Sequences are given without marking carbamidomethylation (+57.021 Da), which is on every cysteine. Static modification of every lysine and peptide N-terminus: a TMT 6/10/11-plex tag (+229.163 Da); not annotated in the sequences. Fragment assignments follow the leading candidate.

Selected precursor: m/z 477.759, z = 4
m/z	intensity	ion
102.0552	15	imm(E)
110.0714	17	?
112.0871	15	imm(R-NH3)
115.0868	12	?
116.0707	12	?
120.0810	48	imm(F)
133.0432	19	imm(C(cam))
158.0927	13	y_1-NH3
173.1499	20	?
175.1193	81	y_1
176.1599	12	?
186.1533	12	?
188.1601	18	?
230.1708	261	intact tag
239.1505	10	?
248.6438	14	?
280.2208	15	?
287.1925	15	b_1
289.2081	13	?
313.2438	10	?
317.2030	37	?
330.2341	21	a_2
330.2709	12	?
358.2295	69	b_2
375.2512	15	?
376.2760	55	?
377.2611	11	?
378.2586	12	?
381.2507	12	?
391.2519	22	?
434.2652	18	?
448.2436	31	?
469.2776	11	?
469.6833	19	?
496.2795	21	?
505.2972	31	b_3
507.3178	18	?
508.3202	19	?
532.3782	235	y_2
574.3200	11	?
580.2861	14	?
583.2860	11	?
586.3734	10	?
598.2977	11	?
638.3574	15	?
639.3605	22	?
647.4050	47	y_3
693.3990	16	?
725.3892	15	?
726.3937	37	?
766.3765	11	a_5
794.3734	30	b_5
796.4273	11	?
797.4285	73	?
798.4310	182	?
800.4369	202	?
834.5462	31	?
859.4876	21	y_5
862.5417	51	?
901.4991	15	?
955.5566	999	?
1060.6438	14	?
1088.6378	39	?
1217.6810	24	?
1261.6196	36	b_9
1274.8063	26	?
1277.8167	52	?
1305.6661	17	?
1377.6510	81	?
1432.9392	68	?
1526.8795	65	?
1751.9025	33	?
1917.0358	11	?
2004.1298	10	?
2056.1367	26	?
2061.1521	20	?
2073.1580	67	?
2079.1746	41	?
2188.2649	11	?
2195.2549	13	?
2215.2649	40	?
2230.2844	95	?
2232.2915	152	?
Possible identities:
1. GAFCEVRPDDKR - 0.99
Modifications: only the fixed ones
Calculated monoisotopic mass: 1907.0089 Da
Intensity explained: 24%
Protein match: Protein O-GlcNAcase (OGA, O60502)
Residues: 875-886
Measured neutral mass: 1907.007 Da

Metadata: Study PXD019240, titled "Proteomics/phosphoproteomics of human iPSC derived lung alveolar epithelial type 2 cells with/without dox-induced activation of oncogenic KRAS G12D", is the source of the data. Species of origin: Homo sapiens. Digest: trypsin. Tandem mass spectra were obtained on Q Exactive HF-X. The software merged each recognised isotope cluster into one peak at charge 1.